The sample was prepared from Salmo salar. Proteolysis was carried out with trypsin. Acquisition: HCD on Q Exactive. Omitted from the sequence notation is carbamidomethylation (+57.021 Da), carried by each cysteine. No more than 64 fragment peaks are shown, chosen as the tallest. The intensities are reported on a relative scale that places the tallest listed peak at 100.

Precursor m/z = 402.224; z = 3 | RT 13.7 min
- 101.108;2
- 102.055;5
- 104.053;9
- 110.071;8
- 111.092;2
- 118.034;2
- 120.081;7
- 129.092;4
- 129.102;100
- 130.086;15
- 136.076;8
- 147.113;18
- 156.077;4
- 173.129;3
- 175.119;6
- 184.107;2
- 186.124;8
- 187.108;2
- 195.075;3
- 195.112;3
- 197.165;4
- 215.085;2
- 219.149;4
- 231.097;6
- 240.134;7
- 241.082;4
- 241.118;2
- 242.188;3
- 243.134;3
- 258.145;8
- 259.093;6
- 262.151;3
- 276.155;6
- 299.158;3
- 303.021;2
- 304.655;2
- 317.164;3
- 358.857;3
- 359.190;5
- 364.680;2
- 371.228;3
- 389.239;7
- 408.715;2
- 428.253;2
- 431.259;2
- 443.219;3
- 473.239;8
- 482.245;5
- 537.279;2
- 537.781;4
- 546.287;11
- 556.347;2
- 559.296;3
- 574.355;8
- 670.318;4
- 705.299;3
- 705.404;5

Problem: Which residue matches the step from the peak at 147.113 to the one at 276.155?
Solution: The distance between the peaks is 129.042, which fits the residue mass of glutamate (E), 129.043.

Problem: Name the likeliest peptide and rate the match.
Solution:
  LKEEMGKLEK, 0.99

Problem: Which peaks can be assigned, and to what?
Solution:
- y1-H2O, 129.10
- y1, 147.11
- y1-NH3, 130.09
- y9++, 546.29
- M immonium, 104.05
- y5, 574.36
- y8-H2O++, 473.24
- y2-H2O, 258.15
- y3, 389.24
- y2, 276.16
- y8++, 482.25
- E immonium, 102.06
- y6, 705.40
- b6-H2O, 670.32
- y9-NH3++, 537.78
- b3, 371.23
- int MGK, 317.16
- b2, 242.19
- y5-H2O, 556.35
- int GKLE, 428.25
- b7++, 408.72
- y9-H2O++, 537.28
- K immonium, 101.11

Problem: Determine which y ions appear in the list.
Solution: y1, y2, y3, y5, y6, y8 and y9.

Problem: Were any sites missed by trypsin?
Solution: Missed cleavages: 2; C-terminal to K2 and K7.

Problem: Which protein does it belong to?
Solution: Olfactomedin-4 (LOC106573648, A0A1S3MMF4), residues 137 to 146.